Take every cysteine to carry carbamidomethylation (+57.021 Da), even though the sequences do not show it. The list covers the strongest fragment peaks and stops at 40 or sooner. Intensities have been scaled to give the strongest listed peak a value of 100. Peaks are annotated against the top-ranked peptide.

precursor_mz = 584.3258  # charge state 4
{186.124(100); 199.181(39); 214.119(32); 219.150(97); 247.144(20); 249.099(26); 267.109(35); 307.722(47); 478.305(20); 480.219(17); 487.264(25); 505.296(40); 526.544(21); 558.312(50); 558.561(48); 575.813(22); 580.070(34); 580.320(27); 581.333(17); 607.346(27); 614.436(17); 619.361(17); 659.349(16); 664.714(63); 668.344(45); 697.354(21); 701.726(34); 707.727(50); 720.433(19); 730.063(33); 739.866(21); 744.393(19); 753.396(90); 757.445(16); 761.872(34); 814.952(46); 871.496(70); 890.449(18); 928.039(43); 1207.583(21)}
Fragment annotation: a2 at 186.124; b2 at 214.119; int EH-18 at 249.099; int EH at 267.109; y5^2 at 307.722; b4 at 480.219; y13^3 at 505.296; prec-17^4 at 580.070; b10-18^2 at 580.320; y15^3 at 581.333; y5 at 614.436; b17^3 at 659.349; y17^3 at 664.714; y18^3 at 707.727; b19^3 at 730.063; b13^2 at 739.866; y13^2 at 757.445; y14^2 at 814.952; y15^2 at 871.496; y16^2 at 928.039
Best match: NVEHIIDSLRDEGIEVRLVK, 0.99
Mods: none
Calculated monoisotopic mass: 2333.2703 Da
Precursor error: +1.6 ppm
Organism: Mus musculus
Stretches of unproven order: N1-V2, S8-G13, I14-E15, V16-R17, L18-V19

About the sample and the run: The origin of the sample is Mus musculus. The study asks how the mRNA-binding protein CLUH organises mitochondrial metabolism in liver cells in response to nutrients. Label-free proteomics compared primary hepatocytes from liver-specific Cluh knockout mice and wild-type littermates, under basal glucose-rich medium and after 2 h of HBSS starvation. Sample conditions: material: primary hepatocytes; genotype: liver-specific Cluh knockout. enzyme=trypsin. How were the spectra acquired? On Q Exactive, using HCD.